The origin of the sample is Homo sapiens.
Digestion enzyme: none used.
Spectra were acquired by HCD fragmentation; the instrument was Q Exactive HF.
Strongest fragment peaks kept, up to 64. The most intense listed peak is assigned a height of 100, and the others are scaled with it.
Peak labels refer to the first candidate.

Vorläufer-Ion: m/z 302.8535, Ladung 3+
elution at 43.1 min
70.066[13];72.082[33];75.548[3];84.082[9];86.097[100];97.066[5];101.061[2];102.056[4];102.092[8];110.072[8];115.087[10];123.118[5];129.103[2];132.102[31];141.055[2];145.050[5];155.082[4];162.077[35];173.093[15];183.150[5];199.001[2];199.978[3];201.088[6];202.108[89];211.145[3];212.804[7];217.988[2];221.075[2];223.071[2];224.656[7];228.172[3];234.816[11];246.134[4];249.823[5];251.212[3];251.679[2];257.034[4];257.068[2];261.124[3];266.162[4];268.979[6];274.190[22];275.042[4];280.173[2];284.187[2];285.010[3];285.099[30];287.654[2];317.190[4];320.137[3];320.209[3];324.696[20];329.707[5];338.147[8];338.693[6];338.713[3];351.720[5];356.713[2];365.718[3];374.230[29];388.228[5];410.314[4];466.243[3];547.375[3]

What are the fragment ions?
immonium P = 70.066 | immonium V = 72.082 | immonium K-17 = 84.082 | immonium L/I = 86.097 | immonium E = 102.056 | immonium H = 110.072 | y1 = 132.102 | a2 = 173.093 | b2 = 201.088 | b3-18 = 320.137 | b3 = 338.147 | b6(2+) = 338.693 | b7(2+) = 388.228 | b4 = 466.243

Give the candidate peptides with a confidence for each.
1) AEHKPLVL (95%)

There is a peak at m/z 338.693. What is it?
At m/z 338.693: b6(2+), corresponding to the first 6 residues (AEHKPL), charge 2+.